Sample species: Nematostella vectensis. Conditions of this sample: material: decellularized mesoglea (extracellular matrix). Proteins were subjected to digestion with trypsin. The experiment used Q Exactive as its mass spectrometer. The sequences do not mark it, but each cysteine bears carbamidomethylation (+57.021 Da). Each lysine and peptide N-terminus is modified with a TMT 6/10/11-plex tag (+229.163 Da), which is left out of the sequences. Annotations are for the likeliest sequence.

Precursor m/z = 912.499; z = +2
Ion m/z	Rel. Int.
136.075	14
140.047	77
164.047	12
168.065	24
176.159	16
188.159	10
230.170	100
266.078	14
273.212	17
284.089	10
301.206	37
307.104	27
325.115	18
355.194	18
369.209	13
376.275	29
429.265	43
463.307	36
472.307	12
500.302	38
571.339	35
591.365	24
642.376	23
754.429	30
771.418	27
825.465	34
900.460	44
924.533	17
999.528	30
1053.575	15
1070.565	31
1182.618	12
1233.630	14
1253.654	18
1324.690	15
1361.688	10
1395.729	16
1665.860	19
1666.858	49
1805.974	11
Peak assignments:
376.275	y1 +K
463.307	y2 +S
591.365	y3 +Q
754.429	y4 +Y
825.465	y5 +A
924.533	y6 +V
1053.575	y7 +E
1182.618	y8 +E
1253.654	y9 +A
1324.690	y10 +A
1395.729	y11 +A
301.206	b1 +A
429.265	b2 +Q
500.302	b3 +A
571.339	b4 +A
642.376	b5 +A
771.418	b6 +E
900.460	b7 +E
999.528	b8 +V
1070.565	b9 +A
1233.630	b10 +Y
1361.688	b11 +Q
273.212	a1
472.307	a3
136.075	imm Y
230.170	intact tag
Candidates:
* AQAAAEEVAYQSK | 99%
Mods: only the fixed ones | Elemental formula: C74[13C]8H132N18[15N]2O26 | Theoretical neutral mass: 1822.9831 Da | Explained intensity: 69% | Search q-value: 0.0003 | Neutral mass: 1822.983 Da | Stretches of unproven order: none